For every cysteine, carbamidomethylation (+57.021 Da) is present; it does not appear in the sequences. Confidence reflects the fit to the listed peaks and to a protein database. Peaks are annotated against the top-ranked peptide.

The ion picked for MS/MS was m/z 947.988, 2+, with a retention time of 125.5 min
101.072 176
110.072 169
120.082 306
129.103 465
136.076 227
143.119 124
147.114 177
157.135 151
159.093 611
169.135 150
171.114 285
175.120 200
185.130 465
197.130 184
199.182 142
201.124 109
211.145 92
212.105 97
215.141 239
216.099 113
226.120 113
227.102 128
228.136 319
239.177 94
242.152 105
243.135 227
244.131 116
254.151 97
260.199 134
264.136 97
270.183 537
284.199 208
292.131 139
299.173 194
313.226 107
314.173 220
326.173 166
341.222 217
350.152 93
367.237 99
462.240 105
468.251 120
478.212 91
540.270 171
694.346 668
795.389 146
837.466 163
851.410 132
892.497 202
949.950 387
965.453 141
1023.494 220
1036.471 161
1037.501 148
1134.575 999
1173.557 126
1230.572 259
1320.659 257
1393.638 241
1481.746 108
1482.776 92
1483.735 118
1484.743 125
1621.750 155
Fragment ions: 101.072 Q immonium, 120.082 F immonium, 129.103 y1-H2O, 136.076 Y immonium, 147.114 y1, 157.135 a2, 159.093 W immonium, 185.130 b2, 284.199 b3, 299.173 internal-AVQ, 462.240 internal-AVQY, 468.251 y4, 478.212 internal-QYW, 694.346 y6, 795.389 y7, 1134.575 y10, 1320.659 y11, 1483.735 y12, 1484.743 y12 iso1
Rank 1: IAVQYWPELTPESSFK 0.99
Elemental formula: C90H131N19O26 | Bonds covered: 9 of 15 | Order not fixed by the main ion series: I1-A2, P7-L9, P11-E12, S13-F15

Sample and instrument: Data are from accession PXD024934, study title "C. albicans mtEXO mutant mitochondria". This one is from Candida albicans. Sample details: material: isolated mitochondria; extract: FASP trypsin digest. Digest: trypsin. Instrument = LTQ Orbitrap Elite; fragmentation = HCD.